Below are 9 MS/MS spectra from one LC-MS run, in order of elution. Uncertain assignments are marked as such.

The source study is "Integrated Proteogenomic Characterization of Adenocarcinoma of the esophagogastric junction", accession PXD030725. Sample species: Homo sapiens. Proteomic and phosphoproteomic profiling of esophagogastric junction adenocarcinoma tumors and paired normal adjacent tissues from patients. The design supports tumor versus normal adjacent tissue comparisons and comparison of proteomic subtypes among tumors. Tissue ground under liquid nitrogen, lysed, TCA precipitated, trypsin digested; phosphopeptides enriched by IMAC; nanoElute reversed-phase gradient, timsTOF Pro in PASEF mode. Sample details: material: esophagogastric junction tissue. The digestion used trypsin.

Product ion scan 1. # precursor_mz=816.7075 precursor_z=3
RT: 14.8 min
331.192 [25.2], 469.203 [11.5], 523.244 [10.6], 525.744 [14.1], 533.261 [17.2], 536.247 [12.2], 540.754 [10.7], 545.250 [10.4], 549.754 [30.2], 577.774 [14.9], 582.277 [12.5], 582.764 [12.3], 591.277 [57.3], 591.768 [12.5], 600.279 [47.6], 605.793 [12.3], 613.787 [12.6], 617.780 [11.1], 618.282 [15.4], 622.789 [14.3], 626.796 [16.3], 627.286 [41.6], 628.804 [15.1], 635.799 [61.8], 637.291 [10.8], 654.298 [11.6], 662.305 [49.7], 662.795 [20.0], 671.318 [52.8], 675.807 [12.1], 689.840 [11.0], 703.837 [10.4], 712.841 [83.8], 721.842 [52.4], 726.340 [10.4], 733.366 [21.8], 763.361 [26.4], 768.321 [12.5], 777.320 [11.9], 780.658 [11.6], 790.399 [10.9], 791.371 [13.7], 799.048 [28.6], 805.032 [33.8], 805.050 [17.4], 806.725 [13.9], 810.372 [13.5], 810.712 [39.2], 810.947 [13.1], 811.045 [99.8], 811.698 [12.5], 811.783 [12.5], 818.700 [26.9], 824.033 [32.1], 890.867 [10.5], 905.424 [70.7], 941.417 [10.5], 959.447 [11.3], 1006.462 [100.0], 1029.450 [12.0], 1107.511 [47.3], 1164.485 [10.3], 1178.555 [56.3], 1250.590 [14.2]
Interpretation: QQEKPEGAETTAATTN(deam)GSLSDPSK
Assignment confidence: favoured, 80%
Annotated peaks: 331.192: y3, 533.261: y5, 540.754: b10-H2O 2+, 545.250: y11-H2O 2+, 549.754: b10 2+, 591.277: b11-H2O 2+, 591.768: b11-NH3 2+, 600.279: b11 2+, 626.796: b12-H2O 2+, 627.286: b12-NH3 2+, 635.799: b12 2+, 662.305: b13-H2O 2+, 662.795: b13-NH3 2+, 671.318: b13 2+, 712.841: b14-H2O 2+, 721.842: b14 2+, 726.340: y15 2+, 733.366: y7, 763.361: b15-H2O 2+, 790.399: y8, 810.712: prec-H2O 3+, 811.045: prec-NH3 3+, 905.424: y9, 959.447: y20-NH3 2+, 1006.462: y10, 1107.511: y11, 1178.555: y12

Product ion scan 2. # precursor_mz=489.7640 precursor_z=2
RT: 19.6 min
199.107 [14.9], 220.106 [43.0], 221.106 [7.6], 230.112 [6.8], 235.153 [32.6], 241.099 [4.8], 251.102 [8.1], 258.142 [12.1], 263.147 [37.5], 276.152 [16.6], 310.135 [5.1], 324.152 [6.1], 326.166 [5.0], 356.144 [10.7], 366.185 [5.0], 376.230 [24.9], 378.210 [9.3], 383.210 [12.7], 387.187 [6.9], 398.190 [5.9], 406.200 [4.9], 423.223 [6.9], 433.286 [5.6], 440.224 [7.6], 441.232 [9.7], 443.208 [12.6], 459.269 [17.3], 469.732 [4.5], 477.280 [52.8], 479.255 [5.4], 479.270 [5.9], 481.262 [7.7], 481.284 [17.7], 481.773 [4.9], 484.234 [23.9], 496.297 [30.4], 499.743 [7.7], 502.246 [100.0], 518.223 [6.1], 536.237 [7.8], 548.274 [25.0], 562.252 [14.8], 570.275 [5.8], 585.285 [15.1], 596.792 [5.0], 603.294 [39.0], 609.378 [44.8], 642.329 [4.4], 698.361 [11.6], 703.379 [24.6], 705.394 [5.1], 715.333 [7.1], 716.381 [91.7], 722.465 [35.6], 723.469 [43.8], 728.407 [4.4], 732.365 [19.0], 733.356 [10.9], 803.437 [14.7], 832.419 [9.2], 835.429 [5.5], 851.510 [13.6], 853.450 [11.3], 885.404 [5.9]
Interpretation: (+26)-VHLTPEEK
Assignment confidence: probable, 90%
Annotated peaks: 199.107: internal TP, 235.153: a2, 258.142: y2-H2O, 263.147: b2, 276.152: y2, 356.144: internal PEE, 376.230: b3, 387.187: y3-H2O, 441.232: internal LTPE, 459.269: b4-H2O, 477.280: b4, 481.262: prec-NH3 2+, 484.234: y4-H2O, 502.246: y4, 585.285: y5-H2O, 603.294: y5, 698.361: y6-H2O, 703.379: b6, 716.381: y6, 832.419: b7, 835.429: y7-H2O, 853.450: y7

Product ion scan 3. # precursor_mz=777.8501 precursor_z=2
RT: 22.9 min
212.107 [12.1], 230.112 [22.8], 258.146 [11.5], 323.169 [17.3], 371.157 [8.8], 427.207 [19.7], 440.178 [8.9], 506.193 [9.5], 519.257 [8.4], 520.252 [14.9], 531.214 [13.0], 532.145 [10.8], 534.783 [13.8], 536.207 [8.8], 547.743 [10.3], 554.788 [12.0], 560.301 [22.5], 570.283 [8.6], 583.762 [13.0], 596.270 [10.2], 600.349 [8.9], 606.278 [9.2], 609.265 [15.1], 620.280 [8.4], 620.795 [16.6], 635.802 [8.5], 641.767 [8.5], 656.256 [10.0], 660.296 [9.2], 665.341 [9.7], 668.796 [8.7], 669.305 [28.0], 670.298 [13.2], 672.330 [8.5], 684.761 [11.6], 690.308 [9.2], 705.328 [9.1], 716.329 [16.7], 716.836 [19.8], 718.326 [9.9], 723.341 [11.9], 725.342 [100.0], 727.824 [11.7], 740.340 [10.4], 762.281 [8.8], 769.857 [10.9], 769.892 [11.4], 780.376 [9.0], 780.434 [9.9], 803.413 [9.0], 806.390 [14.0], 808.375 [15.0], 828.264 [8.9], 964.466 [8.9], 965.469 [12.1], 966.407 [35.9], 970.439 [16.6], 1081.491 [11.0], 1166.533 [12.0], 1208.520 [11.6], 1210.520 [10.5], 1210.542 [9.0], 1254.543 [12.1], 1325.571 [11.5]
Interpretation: TQASTVC(cam)TWSQER with an M+1 precursor
Assignment confidence: secure, 99%
Annotated peaks: 212.107: b2-H2O, 230.112: b2, 371.157: b4-NH3, 519.257: y4, 570.283: b6-H2O, 583.762: y9 2+, 705.328: y5, 718.326: y12-NH3 2+, 806.390: y6, 966.407: y7, 1166.533: y9

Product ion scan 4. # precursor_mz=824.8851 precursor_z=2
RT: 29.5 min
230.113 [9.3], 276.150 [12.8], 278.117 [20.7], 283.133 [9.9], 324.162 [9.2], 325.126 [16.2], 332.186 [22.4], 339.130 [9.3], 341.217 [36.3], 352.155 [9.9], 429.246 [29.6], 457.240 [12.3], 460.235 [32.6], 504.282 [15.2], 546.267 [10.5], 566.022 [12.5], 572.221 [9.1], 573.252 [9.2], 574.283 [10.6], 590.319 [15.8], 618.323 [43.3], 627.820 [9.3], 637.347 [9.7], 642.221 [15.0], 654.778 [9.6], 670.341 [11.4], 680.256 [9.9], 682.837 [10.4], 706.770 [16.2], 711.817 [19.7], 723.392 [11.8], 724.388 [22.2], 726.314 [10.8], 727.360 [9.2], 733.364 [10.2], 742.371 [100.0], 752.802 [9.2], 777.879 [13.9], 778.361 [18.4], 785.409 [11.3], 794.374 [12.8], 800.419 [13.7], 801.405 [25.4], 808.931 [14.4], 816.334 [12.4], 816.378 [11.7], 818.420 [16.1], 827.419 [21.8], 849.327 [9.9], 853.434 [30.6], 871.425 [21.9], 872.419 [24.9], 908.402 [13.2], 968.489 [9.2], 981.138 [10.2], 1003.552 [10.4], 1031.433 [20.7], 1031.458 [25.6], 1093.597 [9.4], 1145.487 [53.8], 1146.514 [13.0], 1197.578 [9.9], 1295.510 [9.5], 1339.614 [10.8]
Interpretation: INIYNC(cam)EPANPSEK
Assignment confidence: secure, 99%
Annotated peaks: 341.217: b3, 460.235: y4, 504.282: b4, 573.252: y10 2+, 574.283: y5, 618.323: b5, 654.778: y11 2+, 742.371: y7, 778.361: b6, 816.378: prec-NH3 2+, 871.425: y8, 1031.458: y9, 1145.487: y10

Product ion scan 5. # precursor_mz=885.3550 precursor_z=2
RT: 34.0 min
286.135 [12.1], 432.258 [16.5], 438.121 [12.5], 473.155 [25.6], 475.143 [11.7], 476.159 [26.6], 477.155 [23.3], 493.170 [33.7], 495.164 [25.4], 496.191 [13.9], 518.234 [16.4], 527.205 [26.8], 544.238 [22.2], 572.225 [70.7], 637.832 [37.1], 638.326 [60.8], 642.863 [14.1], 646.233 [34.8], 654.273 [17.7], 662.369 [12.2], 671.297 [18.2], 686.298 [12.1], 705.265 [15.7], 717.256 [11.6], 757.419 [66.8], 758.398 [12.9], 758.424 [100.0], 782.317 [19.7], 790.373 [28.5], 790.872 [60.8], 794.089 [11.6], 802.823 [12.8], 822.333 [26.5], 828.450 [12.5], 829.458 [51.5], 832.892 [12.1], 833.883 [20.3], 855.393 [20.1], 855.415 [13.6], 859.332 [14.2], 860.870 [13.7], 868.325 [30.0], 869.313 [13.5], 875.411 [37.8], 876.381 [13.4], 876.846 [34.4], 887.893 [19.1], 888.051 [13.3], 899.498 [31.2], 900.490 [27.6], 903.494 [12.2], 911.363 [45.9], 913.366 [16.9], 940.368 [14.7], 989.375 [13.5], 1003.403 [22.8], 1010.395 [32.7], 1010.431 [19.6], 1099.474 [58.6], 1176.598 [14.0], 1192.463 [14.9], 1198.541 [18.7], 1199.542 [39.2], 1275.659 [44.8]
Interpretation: C(pyrocam)VC(cam)KDNVEGFNC(cam)ER
Assignment confidence: outside chance, 35%
Annotated peaks: 646.233: b5, 782.317: y6, 859.332: b7, 876.846: prec-NH3 2+, 911.363: y7, 1010.431: y8, 1192.463: b10

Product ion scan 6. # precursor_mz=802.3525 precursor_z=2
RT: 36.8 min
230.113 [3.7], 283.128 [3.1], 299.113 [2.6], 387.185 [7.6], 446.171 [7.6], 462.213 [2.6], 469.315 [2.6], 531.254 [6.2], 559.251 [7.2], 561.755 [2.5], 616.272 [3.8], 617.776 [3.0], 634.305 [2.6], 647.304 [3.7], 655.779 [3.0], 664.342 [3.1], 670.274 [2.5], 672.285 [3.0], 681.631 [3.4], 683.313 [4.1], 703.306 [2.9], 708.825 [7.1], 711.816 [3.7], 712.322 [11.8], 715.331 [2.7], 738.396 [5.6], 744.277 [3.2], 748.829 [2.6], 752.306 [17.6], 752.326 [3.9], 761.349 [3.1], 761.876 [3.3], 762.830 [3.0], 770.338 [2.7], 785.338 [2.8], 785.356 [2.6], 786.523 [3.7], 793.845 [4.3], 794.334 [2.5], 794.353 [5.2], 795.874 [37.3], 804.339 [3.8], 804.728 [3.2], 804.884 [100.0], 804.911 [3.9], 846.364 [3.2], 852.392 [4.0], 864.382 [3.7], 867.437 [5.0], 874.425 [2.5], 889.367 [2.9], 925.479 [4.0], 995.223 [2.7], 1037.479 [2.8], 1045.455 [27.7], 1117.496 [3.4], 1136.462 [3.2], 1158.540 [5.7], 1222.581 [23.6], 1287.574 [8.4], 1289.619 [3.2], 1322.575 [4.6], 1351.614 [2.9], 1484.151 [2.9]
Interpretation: GMQELGVHPDQETY
Assignment confidence: secure, 99%
Annotated peaks: 283.128: y2, 299.113: b3-H2O, 446.171: b4, 531.254: a5, 559.251: b5, 616.272: b6, 703.306: b13-NH3 2+, 711.816: b13 2+, 715.331: b7, 752.306: y6, 793.845: prec-NH3 2+, 794.353: prec-NH3 2+ isotope, 852.392: b8, 889.367: y7, 1045.455: y9, 1158.540: y10, 1287.574: y11

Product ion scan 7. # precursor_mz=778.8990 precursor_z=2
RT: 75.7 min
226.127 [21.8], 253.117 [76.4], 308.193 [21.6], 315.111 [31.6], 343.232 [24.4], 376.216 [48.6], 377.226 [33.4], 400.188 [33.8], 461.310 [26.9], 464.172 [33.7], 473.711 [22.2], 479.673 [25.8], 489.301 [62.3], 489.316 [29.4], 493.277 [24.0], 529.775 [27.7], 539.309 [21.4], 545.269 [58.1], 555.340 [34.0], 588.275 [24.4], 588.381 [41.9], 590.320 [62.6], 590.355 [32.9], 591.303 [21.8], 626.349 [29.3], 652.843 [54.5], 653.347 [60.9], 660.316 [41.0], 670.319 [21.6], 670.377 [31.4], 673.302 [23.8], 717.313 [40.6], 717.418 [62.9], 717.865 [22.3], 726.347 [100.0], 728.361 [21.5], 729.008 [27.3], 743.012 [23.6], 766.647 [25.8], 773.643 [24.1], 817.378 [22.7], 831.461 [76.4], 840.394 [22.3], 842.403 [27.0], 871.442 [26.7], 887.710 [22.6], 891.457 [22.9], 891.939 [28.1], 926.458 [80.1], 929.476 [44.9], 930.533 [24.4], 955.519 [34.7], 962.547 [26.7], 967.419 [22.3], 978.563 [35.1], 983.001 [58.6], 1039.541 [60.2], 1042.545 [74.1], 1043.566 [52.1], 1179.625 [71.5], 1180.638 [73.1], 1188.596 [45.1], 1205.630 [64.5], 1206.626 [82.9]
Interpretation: LVYLVENPGGYVAY
Assignment confidence: secure, 99%
Annotated peaks: 253.117: y2, 376.216: b3, 461.310: a4, 489.301: b4, 545.269: internal PGGYVA, 588.381: b5, 717.418: b6, 726.347: y7, 831.461: b7, 840.394: y8, 1042.545: b10, 1188.596: b11-NH3, 1205.630: b11, 1206.626: b11 isotope

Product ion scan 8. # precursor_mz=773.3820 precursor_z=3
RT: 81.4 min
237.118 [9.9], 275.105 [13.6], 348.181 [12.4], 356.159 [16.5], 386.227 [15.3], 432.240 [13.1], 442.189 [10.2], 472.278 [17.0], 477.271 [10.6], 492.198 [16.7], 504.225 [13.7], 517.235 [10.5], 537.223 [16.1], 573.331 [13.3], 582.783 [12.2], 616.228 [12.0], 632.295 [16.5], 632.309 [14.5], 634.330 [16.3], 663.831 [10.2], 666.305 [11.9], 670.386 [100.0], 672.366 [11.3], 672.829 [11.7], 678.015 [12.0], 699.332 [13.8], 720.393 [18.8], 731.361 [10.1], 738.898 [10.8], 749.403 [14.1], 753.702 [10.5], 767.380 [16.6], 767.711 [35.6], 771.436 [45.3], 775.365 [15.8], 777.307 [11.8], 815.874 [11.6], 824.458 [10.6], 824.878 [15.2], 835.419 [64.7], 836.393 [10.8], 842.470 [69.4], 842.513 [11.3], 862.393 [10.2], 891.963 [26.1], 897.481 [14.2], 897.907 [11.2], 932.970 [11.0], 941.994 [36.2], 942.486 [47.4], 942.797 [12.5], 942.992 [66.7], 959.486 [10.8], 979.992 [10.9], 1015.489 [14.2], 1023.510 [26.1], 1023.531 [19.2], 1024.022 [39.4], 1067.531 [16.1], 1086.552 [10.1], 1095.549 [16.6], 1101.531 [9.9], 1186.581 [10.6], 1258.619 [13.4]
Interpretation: GAGSYTIMVLFADQATPTSPIR, carrying a sodium ion in place of a proton (+21.982 Da) at an undetermined site
Assignment confidence: uncertain, 40%
Annotated peaks: 386.227: y7 2+, 472.278: y4, 537.223: b6, 573.331: y5, 632.309: b7-H2O, 670.386: y6, 767.380: prec-H2O 3+, 767.711: prec-NH3 3+, 771.436: y7, 824.458: y8-H2O, 842.470: y8, 932.970: y17-H2O 2+, 941.994: y17 2+, 1023.531: y18 2+, 1086.552: y20-H2O 2+, 1095.549: y20 2+

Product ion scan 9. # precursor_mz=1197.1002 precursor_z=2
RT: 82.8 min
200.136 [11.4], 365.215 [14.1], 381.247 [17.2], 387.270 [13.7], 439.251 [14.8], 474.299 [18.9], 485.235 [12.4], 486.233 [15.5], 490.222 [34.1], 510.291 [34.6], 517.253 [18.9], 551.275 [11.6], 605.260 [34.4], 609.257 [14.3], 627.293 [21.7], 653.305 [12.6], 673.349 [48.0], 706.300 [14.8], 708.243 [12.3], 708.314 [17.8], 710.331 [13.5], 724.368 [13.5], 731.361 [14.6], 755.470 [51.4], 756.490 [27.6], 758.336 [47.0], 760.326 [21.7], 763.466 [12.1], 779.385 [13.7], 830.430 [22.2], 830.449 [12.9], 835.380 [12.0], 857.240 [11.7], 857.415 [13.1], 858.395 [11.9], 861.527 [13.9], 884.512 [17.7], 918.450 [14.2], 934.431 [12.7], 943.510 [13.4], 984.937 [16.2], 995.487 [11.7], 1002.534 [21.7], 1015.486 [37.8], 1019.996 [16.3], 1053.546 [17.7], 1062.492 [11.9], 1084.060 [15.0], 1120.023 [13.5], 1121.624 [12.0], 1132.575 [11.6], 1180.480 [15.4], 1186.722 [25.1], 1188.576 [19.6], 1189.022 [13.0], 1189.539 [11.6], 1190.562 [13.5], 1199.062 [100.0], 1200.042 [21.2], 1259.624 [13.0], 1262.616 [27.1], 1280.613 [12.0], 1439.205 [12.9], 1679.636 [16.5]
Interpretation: (+26)-LQLEYC(cam)SLSAASC(cam)EPLASVLR
Assignment confidence: uncertain, 40%
Annotated peaks: 381.247: b3, 387.270: y3, 474.299: y4, 510.291: b4, 673.349: b5, 755.470: y7, 884.512: y8, 1015.486: b8-H2O, 1188.576: prec-NH3 2+